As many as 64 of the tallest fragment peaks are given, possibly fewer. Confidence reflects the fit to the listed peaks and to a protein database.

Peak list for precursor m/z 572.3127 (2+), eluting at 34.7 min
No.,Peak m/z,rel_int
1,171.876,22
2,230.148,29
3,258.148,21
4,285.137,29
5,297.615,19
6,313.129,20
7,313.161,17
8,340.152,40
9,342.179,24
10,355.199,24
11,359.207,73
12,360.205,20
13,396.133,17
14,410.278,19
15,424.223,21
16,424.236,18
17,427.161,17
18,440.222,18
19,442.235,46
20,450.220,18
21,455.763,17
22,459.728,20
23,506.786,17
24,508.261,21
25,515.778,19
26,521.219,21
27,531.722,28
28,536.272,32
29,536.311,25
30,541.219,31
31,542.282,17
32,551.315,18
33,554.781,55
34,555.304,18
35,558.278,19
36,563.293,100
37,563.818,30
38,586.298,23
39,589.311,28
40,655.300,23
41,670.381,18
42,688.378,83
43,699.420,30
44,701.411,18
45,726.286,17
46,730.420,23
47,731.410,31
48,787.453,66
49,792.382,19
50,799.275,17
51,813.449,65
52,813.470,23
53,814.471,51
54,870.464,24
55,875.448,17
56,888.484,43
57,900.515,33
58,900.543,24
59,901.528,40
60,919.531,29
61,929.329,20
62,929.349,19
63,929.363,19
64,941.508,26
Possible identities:
* DQLVVFH[Carbamidomethyl]TK, fair
Neutral mass: 1142.611 Da
Peak identities:
  230.148 y2-H2O
  340.152 b3-NH3
  424.236 y3-H2O
  440.222 b7-NH3^2
  442.235 y3
  555.304 b5
  589.311 y4
  688.378 y5
  787.453 y6
  900.543 y7

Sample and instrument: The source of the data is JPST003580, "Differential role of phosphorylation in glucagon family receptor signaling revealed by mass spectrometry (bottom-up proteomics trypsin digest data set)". Sample origin: Homo sapiens. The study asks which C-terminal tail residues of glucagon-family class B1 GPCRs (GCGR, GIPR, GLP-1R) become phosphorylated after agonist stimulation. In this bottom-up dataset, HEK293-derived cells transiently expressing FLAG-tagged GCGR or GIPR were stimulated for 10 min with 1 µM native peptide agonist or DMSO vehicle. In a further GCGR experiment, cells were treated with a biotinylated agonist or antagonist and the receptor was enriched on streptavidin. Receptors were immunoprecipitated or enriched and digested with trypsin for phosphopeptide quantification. Conditions of this sample: strain: FreeStyle 293-F; material: cells; treatment: vehicle (DMSO); time: 10 min. Protease used: trypsin.